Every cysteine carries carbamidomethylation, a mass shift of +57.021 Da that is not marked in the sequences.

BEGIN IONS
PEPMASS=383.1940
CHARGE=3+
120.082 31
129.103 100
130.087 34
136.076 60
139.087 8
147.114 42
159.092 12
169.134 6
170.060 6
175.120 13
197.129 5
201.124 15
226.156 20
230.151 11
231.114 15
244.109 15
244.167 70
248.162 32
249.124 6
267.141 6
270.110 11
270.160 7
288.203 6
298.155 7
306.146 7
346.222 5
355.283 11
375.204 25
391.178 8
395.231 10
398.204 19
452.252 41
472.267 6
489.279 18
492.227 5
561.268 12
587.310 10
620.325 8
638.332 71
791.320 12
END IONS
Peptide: KPDGYDDIPK
Posterior probability: 99%
Error: +3.9 ppm
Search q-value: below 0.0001
Measured neutral mass: 1146.560 Da
Order not shown by the fragments: K1-P2, D3-G4
Peak labels: [(129.103, "y1-18"), (244.167, "y2"), (136.076, "imm Y"), (147.114, "y1"), (130.087, "y1-17"), (226.156, "b2"), (398.204, "b4"), (561.268, "b5"), (791.320, "b7"), (270.110, "internal PDG"), (587.310, "y5"), (492.227, "b9-18(2+)")]

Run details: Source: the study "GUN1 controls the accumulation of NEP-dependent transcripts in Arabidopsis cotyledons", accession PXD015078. The material is from Arabidopsis thaliana. The protease used was trypsin. The experiment used Q Exactive as its mass spectrometer.